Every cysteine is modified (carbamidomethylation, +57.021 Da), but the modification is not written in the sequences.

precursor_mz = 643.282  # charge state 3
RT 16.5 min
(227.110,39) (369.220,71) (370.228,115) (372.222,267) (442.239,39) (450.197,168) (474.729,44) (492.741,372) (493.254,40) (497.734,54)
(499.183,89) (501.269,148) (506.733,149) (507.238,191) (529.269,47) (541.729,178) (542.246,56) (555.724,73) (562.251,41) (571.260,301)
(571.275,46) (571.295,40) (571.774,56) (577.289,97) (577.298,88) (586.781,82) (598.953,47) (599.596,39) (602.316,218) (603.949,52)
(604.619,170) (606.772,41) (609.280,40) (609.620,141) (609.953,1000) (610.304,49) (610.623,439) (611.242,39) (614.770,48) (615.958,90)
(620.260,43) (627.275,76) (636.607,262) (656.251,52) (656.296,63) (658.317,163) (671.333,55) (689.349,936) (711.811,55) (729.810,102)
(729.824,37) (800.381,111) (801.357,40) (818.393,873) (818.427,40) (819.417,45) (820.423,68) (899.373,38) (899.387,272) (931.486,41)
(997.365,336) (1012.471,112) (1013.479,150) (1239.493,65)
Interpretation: SRPTSEGS[Phospho]DIESTEPQK
ID confidence: near certain
Modified residues: phosphorylation on S8
Chemical formula: C74H123N22O36P
Calculated mass: 1926.8208 Da
Explained intensity: 56%
Fragment assignments:
- y6, 689.35
- y7, 818.39
- p-98^3+, 610.62
- b9, 997.37
- b11-98^2+, 571.26
- b9-98, 899.39
- y3, 372.22
- y5, 602.32
- b9-98^2+, 450.20
- b6, 658.32
- b10-98^2+, 506.73
- y4, 501.27
- b10-98, 1012.47
- y7-18, 800.38
- b9^2+, 499.18
- y11-98^2+, 586.78
- b10^2+, 555.72
- b11, 1239.49
- y6-18, 671.33
- b12-98^2+, 614.77
- b5, 529.27
- b11^2+, 620.26
- y8, 931.49
- y7-17, 801.36
- b11-18^2+, 611.24
- b2-17, 227.11
- b4, 442.24
- b14-98^2+, 729.82

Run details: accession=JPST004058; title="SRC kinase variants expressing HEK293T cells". Sample source (organism): Homo sapiens. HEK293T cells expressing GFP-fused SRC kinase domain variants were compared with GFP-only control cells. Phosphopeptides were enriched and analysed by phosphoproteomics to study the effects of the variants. Sample details: strain: HEK293T; material: cell lysate; extract: TiO2 phosphopeptide enrichment; genotype: GFP only (control). Cleaved with trypsin.